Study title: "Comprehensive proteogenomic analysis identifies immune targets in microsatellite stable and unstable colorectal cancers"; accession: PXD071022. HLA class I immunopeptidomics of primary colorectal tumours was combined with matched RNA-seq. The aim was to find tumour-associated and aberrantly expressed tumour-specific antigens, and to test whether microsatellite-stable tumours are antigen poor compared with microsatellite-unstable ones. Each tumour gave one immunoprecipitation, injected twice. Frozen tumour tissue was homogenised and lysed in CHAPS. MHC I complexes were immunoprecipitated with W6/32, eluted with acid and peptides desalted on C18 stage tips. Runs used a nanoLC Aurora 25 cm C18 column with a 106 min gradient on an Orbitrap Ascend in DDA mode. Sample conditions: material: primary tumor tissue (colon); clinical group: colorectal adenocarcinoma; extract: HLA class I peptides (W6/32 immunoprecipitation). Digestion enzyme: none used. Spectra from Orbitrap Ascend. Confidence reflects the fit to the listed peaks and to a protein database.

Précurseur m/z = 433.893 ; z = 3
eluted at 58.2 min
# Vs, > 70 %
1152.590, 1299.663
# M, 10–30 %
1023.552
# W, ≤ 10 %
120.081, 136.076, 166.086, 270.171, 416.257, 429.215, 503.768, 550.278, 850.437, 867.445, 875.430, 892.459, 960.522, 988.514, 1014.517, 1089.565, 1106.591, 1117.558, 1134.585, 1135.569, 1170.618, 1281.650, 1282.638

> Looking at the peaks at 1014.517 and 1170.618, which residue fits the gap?
The gap amounts to 156.101; the matching residue is arginine (R) at residue mass 156.101.

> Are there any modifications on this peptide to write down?
No, there is none to report.

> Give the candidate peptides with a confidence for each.
ERYMRRLEF, 0.98

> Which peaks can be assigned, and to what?
120.08	F immonium
136.08	Y immonium
166.09	y(1)
875.43	b(6)-NH3
892.46	b(6)
988.51	b(7)-NH3
1014.52	y(7)
1106.59	a(8)
1117.56	b(8)-NH3
1134.59	b(8)
1170.62	y(8)
1299.66	precursor

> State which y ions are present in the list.
y1, y7 and y8.

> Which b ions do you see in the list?
b6 and b8.

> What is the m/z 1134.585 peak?
m/z 1134.585 is identified as b(8), representing the first 8 residues (ERYMRRLE), charge 1+.

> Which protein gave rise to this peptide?
Rho family-interacting cell polarization regulator 2 (RIPOR2, Q9Y4F9), residues 126 to 134.